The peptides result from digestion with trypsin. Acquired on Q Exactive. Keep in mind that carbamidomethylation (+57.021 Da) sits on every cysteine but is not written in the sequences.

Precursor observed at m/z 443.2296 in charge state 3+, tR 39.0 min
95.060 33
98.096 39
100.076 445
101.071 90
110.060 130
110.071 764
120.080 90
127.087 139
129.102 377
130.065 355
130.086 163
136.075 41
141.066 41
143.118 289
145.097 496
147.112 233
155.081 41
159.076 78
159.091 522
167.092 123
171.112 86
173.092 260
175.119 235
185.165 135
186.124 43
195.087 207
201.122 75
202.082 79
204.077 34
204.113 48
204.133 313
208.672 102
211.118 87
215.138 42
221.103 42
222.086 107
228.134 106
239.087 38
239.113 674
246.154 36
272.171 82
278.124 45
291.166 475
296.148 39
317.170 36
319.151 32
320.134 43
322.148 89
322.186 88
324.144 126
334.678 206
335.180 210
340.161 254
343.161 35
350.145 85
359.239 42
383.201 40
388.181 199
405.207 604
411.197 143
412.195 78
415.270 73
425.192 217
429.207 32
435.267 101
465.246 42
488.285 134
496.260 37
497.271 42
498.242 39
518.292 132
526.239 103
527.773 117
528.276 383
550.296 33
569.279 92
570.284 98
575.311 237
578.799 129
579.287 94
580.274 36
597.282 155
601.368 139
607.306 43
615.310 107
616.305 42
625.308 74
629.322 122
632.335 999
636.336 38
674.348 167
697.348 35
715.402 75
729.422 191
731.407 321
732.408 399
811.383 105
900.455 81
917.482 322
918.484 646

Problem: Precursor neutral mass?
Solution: 1326.667 Da; that is (m/z − 1.00728) times 3.

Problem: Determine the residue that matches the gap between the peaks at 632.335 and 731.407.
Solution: They sit 99.072 apart, and that matches valine (V) (residue mass 99.068).

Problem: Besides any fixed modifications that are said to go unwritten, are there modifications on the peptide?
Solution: No modification to report.

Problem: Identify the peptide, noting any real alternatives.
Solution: ATTHWVGGLNSGK (99%)

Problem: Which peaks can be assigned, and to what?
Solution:
110.071  H immonium
129.102  y1-18
130.086  y1-17
143.118  GL-28 internal
145.097  a2
147.112  y1
155.081  b2-18
159.091  W immonium
171.112  GL internal
173.092  b2
186.124  y2-18
202.082  NS internal
204.133  y2
211.118  TH-28 internal
221.103  TH-18 internal
228.134  LN internal
239.113  TH internal
291.166  y3
296.148  HW-28 internal
322.148  TTH-18 internal
324.144  HW internal
340.161  TTH internal
383.201  a4
388.181  y4-17
405.207  y4
411.197  b4
425.192  THW internal
518.292  y5
526.239  TTHW internal
527.773  y10^2
569.279  a5
575.311  y6
597.282  b5
615.310  y7-17
632.335  y7
731.407  y8
900.455  y9-17
917.482  y9

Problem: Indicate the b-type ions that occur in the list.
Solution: b2, b4 and b5.